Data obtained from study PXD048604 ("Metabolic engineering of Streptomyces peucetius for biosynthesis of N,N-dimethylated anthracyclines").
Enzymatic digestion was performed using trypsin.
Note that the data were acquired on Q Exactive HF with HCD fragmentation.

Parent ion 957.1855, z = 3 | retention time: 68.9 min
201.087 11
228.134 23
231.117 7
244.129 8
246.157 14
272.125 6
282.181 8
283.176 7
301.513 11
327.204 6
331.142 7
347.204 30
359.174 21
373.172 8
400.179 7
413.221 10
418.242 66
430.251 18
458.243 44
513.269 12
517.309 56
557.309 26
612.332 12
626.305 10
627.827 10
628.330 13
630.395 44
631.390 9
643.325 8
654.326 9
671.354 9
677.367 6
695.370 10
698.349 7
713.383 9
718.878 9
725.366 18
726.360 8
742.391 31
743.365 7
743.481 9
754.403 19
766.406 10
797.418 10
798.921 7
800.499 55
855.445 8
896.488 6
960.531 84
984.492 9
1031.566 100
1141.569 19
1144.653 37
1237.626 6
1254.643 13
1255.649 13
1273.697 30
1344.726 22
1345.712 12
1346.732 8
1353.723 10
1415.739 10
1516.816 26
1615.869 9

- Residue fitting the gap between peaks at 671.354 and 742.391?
  Taking the difference yields 71.037, in agreement with alanine (A), residue mass 71.037.

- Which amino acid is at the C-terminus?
  Arginine [R].

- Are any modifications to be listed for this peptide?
  Yes, as follows: carbamidomethylation on C21.

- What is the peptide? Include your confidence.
  #1 AGVMVVNAPTSNIVTAAELAC[+57.0215]GLLVATAR, secure, 99%

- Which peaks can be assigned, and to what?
  246.157 = y2 +AR; 347.204 = y3 +T; 418.242 = y4 +A; 517.309 = y5 +V; 630.395 = y6 +L; 743.481 = y7 +L; 800.499 = y8 +G; 960.531 = y9 +C[+57.0215]; 1031.566 = y10 +A; 1144.653 = y11 +L; 1273.697 = y12 +E; 1344.726 = y13 +A; 1516.816 = y15 +TA; 1615.869 = y16 +V; 228.134 = b3 +AGV; 359.174 = b4 +M; 458.243 = b5 +V; 557.309 = b6 +V; 671.354 = b7 +N; 742.391 = b8 +A; 1141.569 = b12; 1254.643 = b13 +I; 1353.723 = b14 +V; 654.326 = b7-NH3; 725.366 = b8-NH3; 1237.626 = b13-NH3; 430.251 = a5; 201.087 = internal-AE; 231.117 = internal-VM; 244.129 = internal-TAA; 272.125 = internal-AAE; 327.204 = internal-NIV; 331.142 = internal-C[+57.0215]GL; 373.172 = internal-TAAE; 400.179 = internal-PTSN; 513.269 = internal-PTSNI; 612.332 = internal-PTSNIV; 1255.649 = b13 isotope